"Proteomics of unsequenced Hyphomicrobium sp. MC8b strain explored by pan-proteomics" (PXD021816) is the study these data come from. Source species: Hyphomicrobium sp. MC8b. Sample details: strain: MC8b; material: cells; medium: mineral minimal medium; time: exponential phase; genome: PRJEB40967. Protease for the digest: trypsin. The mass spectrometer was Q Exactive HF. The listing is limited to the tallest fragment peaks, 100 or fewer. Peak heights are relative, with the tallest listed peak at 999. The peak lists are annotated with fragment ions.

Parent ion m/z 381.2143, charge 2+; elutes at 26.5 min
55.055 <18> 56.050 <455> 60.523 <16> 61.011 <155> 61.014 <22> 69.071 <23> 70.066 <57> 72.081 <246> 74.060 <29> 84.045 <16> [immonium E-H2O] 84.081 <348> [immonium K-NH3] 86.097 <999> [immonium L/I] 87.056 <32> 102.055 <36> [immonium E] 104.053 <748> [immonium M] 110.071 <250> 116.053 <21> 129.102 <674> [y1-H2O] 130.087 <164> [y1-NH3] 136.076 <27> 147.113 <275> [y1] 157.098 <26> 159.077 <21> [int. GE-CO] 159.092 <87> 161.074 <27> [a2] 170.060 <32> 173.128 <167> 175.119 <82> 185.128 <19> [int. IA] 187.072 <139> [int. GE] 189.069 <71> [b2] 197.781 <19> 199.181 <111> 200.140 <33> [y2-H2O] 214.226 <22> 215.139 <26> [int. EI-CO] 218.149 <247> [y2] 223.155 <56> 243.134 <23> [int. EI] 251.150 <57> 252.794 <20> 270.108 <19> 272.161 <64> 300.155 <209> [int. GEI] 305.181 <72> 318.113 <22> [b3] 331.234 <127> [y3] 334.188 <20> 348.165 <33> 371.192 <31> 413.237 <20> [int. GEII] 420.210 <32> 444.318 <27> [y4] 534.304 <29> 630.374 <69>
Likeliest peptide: MGEIIAK
Chance of being right: 99%
PTMs: none | Formula: C33H60N8O10S | Share of listed intensity explained: 64% | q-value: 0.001 | Stretches of unproven order: M1-G2